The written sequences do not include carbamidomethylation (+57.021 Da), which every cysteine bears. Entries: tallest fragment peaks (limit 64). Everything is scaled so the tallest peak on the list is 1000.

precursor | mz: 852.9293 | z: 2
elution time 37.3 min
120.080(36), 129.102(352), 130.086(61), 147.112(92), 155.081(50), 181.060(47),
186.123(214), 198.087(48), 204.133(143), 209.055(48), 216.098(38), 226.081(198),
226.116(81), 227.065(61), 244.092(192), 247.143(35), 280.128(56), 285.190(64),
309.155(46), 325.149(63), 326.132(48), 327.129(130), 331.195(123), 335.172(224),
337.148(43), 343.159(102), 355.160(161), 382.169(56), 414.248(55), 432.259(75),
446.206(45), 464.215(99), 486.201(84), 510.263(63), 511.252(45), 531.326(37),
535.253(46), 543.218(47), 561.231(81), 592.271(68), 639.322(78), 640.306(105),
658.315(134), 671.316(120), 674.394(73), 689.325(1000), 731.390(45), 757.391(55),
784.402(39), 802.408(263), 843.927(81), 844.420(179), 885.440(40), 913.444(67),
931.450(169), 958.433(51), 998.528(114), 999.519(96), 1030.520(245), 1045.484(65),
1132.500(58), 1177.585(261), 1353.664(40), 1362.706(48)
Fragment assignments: y7 = 689.325, y1-H2O = 129.102, y8 = 802.408, y11 = 1177.585, y10 = 1030.520, y3 = 335.172, y2-H2O = 186.123, b2-H2O = 226.081, b2 = 244.092, parent-NH3(2+) = 844.420, y9 = 931.450, int PGAE = 355.160, y2 = 204.133, b6-NH3 = 658.315, y7-H2O = 671.316, b9-H2O = 998.528, b3 = 343.159, y4 = 464.215, y1 = 147.112, int PGAEM = 486.201, parent-H2O(2+) = 843.927, int PGA = 226.116, int VGKF = 432.259, y6 = 592.271, y9-H2O = 913.444, int VGK = 285.190, b5-H2O = 510.263, b3-H2O = 325.149, y1-NH3 = 130.086, b2-NH3 = 227.065, b4-H2O = 382.169, b7-NH3 = 757.391, int PG = 155.081, b3-NH3 = 326.132, y13 = 1362.706, int PGAEMG = 543.218, y5 = 535.253, y14(2+) = 731.390, b5-NH3 = 511.252, y4-H2O = 446.206, b8-H2O = 885.440, b13-NH3 = 1353.664, y8-H2O = 784.402, a2 = 216.098, imm. F = 120.080, int FV = 247.143
First choice: QDVGKFVELPGAEMGK (confidence 0.99)
Mods: none | Chemical formula: C75H121N19O24S | Precursor error: -6.6 ppm | Matched intensity: 82% | Bond coverage: 13 of 15 | Organism: Homo sapiens | Measured neutral mass: 1703.844 Da | Residues the ladder does not order: Q1-D2, G4-K5

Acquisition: Material from Homo sapiens was analysed. Proteins were cut into peptides with trypsin. MS/MS fragmentation: HCD.